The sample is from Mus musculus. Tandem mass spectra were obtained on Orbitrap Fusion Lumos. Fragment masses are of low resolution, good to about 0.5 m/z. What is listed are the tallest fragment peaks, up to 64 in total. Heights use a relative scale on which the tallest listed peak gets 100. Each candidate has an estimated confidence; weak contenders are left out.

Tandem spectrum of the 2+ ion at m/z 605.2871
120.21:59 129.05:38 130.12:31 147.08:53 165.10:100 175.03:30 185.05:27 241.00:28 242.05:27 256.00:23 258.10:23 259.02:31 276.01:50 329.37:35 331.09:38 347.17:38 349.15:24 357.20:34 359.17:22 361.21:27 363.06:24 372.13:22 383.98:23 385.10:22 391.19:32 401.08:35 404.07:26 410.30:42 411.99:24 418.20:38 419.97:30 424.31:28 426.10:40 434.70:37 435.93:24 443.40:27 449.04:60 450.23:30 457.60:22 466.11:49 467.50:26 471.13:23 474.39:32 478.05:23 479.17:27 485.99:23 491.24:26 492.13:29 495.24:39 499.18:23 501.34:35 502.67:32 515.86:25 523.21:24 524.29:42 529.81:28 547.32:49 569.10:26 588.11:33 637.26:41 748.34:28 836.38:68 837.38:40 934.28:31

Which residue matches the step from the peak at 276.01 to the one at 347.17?
The spacing of 71.16 matches alanine (A), whose residue mass is 71.04.

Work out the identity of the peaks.
147.08 y1 +K, 357.20 y3 +PL, 524.29 y4 +S(+79.97), 934.28 y9, 276.01 b2 +FQ, 347.17 b3 +A, 129.05 y1-H2O, 523.21 y5-H3PO4, 637.26 y7-H3PO4, 836.38 y9-H3PO4, 258.10 b2-H2O, 837.38 y9-H3PO4 isotope

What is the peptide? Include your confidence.
FQAQGGPS(+79.97)PLK
Confidence: high, 99%
Other contenders: none in contention